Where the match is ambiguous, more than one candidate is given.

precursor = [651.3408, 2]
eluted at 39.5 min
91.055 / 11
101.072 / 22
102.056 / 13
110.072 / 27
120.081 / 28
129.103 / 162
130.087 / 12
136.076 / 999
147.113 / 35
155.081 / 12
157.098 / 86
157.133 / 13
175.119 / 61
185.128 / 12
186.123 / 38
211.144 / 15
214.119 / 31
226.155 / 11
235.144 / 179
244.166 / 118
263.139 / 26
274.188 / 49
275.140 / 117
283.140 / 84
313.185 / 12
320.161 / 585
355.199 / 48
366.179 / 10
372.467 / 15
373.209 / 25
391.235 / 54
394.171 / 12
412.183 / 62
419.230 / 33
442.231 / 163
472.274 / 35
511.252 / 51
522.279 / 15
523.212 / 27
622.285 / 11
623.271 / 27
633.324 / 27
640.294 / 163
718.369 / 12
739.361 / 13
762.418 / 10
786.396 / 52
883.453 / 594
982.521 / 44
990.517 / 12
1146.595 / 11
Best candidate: GVYVPGQEVEPK, probability 99%
Molecular formula: C59H92N14O19 | Cleavages seen: 8 of 11 | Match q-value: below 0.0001 | Residues the ladder does not order: G1-V2, G6-E8
Identified fragments: imm. Q (101.072); imm. E (102.056); a(2) (129.103); y(1)-NH3 (130.087); imm. Y (136.076); y(1) (147.113); int PG (155.081); b(2) (157.098); y(2)-H2O (226.155); int VY-CO (235.144); y(2) (244.166); int VY (263.139); int PGQ (283.140); b(3) (320.161); y(3)-H2O (355.199); y(3) (373.209); a(4) (391.235); int PGQE (412.183); b(4) (419.230); y(8)++ (442.231); y(4) (472.274); int PGQEV (511.252); int PGQEVE (640.294); y(7) (786.396); y(8) (883.453); y(9) (982.521)

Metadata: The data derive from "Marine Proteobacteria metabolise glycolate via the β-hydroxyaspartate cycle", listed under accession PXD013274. Sample: Paracoccus denitrificans PD1222. Experimental condition: strain: PD1222; material: cells; time: mid-exponential phase; extract: SDS lysate, tryptic peptides (SP3). The protease used was trypsin. The measurements were made on Q Exactive.